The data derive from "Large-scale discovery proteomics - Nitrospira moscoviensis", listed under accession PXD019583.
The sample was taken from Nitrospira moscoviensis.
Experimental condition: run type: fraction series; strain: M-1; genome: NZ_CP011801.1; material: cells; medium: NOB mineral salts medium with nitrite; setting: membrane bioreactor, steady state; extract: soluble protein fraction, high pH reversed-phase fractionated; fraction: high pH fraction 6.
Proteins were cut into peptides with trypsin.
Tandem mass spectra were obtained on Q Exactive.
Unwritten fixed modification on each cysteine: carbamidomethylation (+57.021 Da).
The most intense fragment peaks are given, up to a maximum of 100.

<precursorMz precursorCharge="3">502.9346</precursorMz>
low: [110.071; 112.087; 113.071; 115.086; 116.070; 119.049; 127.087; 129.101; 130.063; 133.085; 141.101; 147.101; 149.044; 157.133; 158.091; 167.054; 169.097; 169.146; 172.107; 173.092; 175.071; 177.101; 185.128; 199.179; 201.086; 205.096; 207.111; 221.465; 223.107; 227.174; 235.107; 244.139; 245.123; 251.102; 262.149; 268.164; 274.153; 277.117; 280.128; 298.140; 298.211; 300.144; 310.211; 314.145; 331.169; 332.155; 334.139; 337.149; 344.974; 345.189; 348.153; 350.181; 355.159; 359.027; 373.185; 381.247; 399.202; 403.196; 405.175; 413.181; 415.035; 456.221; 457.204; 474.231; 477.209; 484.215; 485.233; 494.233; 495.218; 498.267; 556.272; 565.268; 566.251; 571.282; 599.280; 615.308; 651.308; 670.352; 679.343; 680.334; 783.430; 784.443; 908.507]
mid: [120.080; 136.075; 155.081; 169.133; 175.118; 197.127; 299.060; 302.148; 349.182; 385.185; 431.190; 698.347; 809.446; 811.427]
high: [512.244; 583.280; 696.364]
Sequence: PGFEAPVLLAYSSR
Confidence: 0.99
Monoisotopic mass: 1505.7878 Da
Error: -3.9 ppm
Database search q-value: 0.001
Protein match: Glutamine synthetase (glnA, A0A0K2G9R8)
Protein's organism: Nitrospira moscoviensis
Cleavage: one end was not made by the enzyme
Residues whose order the peaks leave open: P1-G2, A5-P6
Ions assigned: y5 = 583.280, y4 = 512.244, y6 = 696.364, imm. Y = 136.075, b7 = 698.347, y7 = 809.446, b4 = 431.190, internal-PV-CO = 169.133, y1 = 175.118, b2 = 155.081, internal-PV = 197.127, y3 = 349.182, imm. F = 120.080, b3 = 302.148, b8 = 811.427, y1-NH3 = 158.091, internal-FEA = 348.153, b6 = 599.280, a3 = 274.153, y2-NH3 = 245.123, internal-GF = 205.096, internal-GF-CO = 177.101, internal-LL-CO = 199.179, a7 = 670.352, b4-H2O = 413.181, y3-NH3 = 332.155, internal-LA-CO = 157.133, internal-AY-CO = 207.111, internal-PVL = 310.211, y2 = 262.149, internal-LA = 185.128, internal-LL = 227.174, a4 = 403.196, b5-H2O = 484.215, internal-GFEA = 405.175, internal-AY = 235.107, y4-NH3 = 495.218, y8 = 908.507, a8 = 783.430, internal-EA = 201.086, y5-NH3 = 566.251, y4-H2O = 494.233, internal-EAP-H2O = 280.128, internal-YS = 251.102, y5-H2O = 565.268, a6 = 571.282, internal-FE = 277.117, internal-AP = 169.097, internal-SS = 175.071, y6-NH3 = 679.343, internal-EA-CO = 173.092, imm. R-NH3 = 112.087, internal-APV = 268.164, y3-H2O = 331.169, internal-EAP = 298.140, internal-GFE = 334.139, internal-YS-CO = 223.107, a2 = 127.087, internal-LLA = 298.211, internal-APVL = 381.247, y2-H2O = 244.139, internal-AP-CO = 141.101, b7-H2O = 680.334